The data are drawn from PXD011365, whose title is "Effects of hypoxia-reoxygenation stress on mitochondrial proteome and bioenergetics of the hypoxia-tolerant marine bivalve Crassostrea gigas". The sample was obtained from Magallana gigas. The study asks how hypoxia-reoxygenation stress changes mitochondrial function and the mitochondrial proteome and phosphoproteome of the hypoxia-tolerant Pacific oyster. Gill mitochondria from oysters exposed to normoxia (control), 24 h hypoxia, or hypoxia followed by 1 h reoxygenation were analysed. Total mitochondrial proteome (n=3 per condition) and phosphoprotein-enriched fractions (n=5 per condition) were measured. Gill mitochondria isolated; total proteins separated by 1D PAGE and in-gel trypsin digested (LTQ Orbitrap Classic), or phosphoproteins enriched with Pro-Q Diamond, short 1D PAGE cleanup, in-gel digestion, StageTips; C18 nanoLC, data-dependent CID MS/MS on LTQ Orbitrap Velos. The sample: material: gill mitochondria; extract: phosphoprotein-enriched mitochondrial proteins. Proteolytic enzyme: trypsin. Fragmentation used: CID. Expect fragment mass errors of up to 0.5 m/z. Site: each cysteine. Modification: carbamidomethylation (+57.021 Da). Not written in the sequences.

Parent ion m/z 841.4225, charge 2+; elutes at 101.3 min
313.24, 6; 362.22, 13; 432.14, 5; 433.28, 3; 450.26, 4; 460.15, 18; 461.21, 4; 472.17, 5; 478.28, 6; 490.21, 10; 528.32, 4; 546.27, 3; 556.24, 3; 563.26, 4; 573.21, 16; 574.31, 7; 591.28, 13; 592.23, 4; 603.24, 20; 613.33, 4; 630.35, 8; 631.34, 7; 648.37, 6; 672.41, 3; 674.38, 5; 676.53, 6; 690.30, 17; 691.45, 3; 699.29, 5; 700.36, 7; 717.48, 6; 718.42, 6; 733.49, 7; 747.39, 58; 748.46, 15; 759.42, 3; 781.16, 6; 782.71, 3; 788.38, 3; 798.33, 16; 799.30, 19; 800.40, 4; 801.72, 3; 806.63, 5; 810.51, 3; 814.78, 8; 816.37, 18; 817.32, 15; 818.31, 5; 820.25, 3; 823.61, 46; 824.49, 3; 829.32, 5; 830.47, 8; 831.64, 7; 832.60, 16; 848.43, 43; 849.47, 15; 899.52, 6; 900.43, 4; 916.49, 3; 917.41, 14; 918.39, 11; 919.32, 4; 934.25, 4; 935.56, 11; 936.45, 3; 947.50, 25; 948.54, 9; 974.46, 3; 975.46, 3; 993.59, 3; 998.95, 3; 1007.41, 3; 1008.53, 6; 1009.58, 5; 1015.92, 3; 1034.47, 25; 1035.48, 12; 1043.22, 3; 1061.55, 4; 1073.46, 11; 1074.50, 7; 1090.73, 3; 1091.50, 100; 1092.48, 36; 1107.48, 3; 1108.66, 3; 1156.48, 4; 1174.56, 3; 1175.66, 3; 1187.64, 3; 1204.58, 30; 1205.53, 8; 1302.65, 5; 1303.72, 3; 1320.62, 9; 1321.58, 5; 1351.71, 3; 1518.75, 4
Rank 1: ESNFLGSVTGSLQSQK (0.99)
Elemental formula: C71H116N20O27
Theoretical neutral mass: 1680.8319 Da
Bond coverage: 11 of 15
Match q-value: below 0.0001
Observed mass: 1680.830 Da
Annotation: y3 at 362.22, y4 at 490.21, y5 at 603.24, y6 at 690.30, y7 at 747.39, y8 at 848.43, y9 at 947.50, y10 at 1034.47, y11 at 1091.50, y12 at 1204.58, y13 at 1351.71, b4 at 478.28, b5 at 591.28, b6 at 648.37, b9 at 935.56, b13 at 1320.62, y4-H2O at 472.17, y6-H2O at 672.41, y8-H2O at 830.47, y11-H2O at 1073.46, y12-NH3 at 1187.64, b3-H2O at 313.24, b4-H2O at 460.15, b5-H2O at 573.21, b6-H2O at 630.35, b8-H2O at 816.37, b9-H2O at 917.41, b10-H2O at 974.46, b10-NH3 at 975.46, b11-H2O at 1061.55, b12-H2O at 1174.56, b13-H2O at 1302.65, b15-NH3 at 1518.75, a4 at 450.26, a5 at 563.26, p-H2O^2+ at 832.60, b5 isotope at 592.23, y6 isotope at 691.45, y7 isotope at 748.46, y8 isotope at 849.47, b9 isotope at 936.45, y9 isotope at 948.54, y10 isotope at 1035.48, y11 isotope at 1092.48, y12 isotope at 1205.53, b13 isotope at 1321.58